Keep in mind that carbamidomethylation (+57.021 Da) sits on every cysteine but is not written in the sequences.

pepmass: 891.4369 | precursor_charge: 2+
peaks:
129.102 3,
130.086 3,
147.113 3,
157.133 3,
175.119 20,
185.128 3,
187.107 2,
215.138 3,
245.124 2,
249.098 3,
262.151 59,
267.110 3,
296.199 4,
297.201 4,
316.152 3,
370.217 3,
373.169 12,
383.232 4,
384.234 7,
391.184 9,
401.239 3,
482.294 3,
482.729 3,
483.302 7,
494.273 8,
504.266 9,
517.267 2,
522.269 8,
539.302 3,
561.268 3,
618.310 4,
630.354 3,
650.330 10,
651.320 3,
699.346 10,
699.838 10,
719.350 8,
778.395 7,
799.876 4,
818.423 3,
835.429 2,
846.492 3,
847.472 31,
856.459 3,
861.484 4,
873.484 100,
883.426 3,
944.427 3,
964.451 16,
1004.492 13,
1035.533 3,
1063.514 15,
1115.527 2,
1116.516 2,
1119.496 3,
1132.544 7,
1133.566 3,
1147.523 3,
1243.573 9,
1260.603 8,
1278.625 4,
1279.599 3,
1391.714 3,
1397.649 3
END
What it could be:
* LAAEHQQGEVTNLEDK - very strong
Modified residues: none; Mass error: +0.1 ppm; Explained intensity: 37%; Backbone bonds with an ion: 11 of 15; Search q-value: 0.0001; Source protein: Spectrin beta chain, non-erythrocytic 1 isoform X1 (LOC113507246, A0A7E5WZP3); Position in protein: 2306-2321; Measured neutral mass: 1780.859 Da; Order not shown by the fragments: L1-A2, A3-E4, G8-E9, E14-D15
Peak labels: y1-H2O at 129.102; y1-NH3 at 130.086; y1 at 147.113; a2 at 157.133; b2 at 185.128; y3-H2O at 373.169; y3 at 391.184; b9(2+) at 482.729; a5 at 494.273; y4 at 504.266; b5 at 522.269; y5 at 618.310; b6 at 650.330; y12(2+) at 699.346; y6 at 719.350; b7 at 778.395; y7 at 818.423; b9 at 964.451; y9 at 1004.492; b10 at 1063.514; y10-NH3 at 1115.527; y10 at 1132.544; b11-NH3 at 1147.523; y11-NH3 at 1243.573; y11 at 1260.603; b12 at 1278.625; b13 at 1391.714; y12 at 1397.649

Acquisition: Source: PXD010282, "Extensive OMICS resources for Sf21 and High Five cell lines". The study's record names Spodoptera frugiperda and Trichoplusia ni. Recorded for this sample: strain: High Five; material: cells; extract: tryptic peptides, high pH reversed-phase prefractionated; method: MaxQuant Andromeda peak list, HCD FTMS. Protease used: trypsin. Multiply charged fragments may be listed at their singly charged m/z, since the data were charge-deconvoluted.